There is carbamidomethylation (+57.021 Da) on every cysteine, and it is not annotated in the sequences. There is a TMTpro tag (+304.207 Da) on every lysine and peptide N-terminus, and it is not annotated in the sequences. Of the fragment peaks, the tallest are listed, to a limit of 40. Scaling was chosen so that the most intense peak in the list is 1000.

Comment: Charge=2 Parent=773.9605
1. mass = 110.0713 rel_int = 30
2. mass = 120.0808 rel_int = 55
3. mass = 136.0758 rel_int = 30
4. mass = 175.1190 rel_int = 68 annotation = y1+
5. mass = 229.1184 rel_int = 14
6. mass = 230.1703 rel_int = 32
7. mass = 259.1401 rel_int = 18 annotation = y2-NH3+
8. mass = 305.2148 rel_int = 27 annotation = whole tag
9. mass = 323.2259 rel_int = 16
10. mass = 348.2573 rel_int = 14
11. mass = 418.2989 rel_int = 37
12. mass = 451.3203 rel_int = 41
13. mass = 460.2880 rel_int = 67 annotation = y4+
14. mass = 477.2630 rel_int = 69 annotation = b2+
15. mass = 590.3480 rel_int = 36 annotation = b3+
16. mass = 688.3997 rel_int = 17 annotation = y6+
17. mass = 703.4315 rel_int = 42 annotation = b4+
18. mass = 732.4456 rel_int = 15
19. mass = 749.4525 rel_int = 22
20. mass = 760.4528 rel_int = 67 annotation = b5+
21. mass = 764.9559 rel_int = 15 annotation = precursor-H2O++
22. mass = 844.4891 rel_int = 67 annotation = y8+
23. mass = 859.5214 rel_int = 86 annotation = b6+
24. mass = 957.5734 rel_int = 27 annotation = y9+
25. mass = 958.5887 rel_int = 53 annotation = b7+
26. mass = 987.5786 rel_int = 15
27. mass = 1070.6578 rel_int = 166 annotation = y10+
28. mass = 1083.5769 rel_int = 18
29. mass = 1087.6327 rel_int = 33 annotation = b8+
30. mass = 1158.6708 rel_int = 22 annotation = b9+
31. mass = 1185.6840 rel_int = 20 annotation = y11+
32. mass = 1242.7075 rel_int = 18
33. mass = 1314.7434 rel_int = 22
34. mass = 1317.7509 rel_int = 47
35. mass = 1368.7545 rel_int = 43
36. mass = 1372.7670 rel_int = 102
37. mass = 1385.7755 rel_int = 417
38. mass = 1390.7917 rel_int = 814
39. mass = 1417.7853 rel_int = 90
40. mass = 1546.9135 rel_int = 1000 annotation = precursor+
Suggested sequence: GDLIGVVEALTR (prob. 99%)
PTMs: only the fixed ones; Molecular formula: C62[13C]7H120N16[15N]2O21; Error: +0.9 ppm; Intensity explained: 50%; Bond coverage: 10 of 11; From protein: Patatin-like phospholipase domain containing 6 (Pnpla6, M0R715); Residues: 679-690; Neutral mass: 1545.906 Da; Order taken from the database: L10-T11

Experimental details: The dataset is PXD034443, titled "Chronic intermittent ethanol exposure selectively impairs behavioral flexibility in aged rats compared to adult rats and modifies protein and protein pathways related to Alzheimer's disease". Biological source: Rattus norvegicus. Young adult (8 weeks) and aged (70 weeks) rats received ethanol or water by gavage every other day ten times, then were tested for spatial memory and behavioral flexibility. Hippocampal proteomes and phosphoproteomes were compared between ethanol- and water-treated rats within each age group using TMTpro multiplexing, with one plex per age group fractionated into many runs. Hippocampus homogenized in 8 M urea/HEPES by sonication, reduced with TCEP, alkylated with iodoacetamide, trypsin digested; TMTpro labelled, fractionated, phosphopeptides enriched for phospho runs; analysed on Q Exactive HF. The sample: material: hippocampus; time: young adult (8 weeks old at start); tmt mix: ethanol gavage and water gavage rats; fraction: 11. Enzyme: trypsin. Instrument: Q Exactive HF.